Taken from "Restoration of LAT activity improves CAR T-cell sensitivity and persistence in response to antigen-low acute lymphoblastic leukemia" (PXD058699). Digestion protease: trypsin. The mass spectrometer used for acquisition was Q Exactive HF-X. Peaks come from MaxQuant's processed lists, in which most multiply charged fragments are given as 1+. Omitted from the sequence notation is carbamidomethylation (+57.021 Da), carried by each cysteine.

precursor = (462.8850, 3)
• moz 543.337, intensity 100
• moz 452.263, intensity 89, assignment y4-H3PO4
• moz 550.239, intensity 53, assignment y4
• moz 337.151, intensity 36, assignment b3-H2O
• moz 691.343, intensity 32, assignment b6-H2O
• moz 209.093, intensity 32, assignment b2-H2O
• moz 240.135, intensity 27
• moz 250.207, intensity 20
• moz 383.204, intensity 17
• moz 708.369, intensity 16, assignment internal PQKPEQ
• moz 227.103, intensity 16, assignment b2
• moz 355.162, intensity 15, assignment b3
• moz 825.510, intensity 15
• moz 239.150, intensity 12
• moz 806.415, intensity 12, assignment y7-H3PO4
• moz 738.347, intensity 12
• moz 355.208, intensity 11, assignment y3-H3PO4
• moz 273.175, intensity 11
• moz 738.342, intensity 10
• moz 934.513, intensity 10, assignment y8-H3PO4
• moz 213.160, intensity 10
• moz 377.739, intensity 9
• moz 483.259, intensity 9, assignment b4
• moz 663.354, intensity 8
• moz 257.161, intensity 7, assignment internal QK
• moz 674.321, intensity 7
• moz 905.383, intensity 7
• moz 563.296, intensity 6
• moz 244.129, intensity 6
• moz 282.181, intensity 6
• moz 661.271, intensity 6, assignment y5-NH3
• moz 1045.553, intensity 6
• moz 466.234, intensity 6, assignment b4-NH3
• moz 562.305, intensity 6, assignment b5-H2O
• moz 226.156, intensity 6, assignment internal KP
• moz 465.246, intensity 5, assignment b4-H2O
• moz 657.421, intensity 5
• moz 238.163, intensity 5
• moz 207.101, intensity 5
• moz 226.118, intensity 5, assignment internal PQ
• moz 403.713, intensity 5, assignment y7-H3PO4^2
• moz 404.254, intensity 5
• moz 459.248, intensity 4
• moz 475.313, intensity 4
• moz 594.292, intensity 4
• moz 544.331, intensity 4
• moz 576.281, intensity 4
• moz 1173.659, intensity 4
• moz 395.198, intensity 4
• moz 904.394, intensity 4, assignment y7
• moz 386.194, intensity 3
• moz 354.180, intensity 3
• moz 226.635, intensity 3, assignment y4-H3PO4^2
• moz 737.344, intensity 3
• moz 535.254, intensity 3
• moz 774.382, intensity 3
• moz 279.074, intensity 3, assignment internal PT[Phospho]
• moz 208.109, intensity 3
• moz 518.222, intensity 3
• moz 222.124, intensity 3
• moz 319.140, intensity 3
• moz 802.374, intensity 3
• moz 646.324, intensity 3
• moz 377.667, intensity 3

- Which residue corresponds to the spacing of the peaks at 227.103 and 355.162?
  The match is glutamine (Q): gap 128.059, residue mass 128.059.

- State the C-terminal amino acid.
  Arginine, symbol R.

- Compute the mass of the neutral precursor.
  With 1.00728 as the proton mass, (m/z − 1.00728) × 3 = 1385.633 Da.

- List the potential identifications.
  EPQKPEQPT[Phospho]PR (confidence 99%)

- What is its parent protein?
  WASH complex subunit 2A (WASHC2A, Q641Q2), residues 429 to 439 (other genes whose proteins hold it: 1).